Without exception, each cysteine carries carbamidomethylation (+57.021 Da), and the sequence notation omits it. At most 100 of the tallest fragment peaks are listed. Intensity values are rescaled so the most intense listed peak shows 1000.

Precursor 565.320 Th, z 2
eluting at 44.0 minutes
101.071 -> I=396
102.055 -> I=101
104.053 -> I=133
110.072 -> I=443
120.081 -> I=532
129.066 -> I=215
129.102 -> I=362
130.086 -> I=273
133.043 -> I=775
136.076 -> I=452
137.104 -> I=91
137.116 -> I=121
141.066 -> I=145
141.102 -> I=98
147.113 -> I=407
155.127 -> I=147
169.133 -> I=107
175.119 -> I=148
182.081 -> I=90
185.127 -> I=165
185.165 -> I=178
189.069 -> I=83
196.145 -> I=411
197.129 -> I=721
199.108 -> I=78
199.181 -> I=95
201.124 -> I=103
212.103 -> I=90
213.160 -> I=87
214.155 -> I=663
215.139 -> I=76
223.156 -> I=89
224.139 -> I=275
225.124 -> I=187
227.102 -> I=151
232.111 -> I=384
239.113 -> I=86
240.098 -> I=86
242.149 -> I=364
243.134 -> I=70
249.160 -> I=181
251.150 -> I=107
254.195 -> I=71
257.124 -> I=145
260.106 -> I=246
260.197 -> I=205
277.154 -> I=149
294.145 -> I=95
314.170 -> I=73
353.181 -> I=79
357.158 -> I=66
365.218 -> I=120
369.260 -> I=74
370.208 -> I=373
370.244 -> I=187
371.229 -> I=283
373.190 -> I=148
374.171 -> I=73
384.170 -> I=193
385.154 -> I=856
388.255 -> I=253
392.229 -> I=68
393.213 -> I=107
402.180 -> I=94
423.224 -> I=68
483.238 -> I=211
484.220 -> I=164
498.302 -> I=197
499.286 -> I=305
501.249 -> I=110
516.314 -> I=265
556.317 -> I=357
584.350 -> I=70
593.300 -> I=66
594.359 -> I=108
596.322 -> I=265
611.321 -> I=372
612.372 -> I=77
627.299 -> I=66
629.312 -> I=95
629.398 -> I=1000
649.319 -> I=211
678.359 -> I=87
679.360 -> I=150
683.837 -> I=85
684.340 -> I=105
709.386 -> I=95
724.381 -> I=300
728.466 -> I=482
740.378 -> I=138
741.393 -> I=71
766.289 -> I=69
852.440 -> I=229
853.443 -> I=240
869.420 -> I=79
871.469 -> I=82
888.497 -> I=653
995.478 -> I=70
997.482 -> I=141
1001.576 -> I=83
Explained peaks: 147.113 y1; 260.197 y2; 388.255 y3; 516.314 y4; 629.398 y5; 728.466 y6; 888.497 y7; 1001.576 y8; 242.149 b2; 402.180 b3; 501.249 b4; 129.102 y1-H2O; 130.086 y1-NH3; 370.244 y3-H2O; 371.229 y3-NH3; 498.302 y4-H2O; 499.286 y4-NH3; 612.372 y5-NH3; 871.469 y7-NH3; 224.139 b2-H2O; 225.124 b2-NH3; 384.170 b3-H2O; 385.154 b3-NH3; 483.238 b4-H2O; 484.220 b4-NH3; 596.322 b5-H2O; 724.381 b6-H2O; 852.440 b7-H2O; 101.071 a1; 214.155 a2; 556.317 precursor-H2O(2+); 185.165 internal VL-CO; 213.160 internal VL; 232.111 internal CV-CO; 257.124 internal QQ; 260.106 internal CV; 370.208 internal LQQ; 373.190 internal LCV; 133.043 imm C(cam); 853.443 b7-H2O M+1
Rank 1: QLCVLQQLK [0.90]
Chemical formula: C49H88N14O14S | Theoretical neutral mass: 1128.6325 Da | Species: Homo sapiens

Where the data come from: Taxonomy: Homo sapiens. Sample details: strain: HEK293; material: cells; extract: total proteome; method: SILAC labelling; fraction: 10. The proteins had been digested by trypsin. Fragmented by HCD.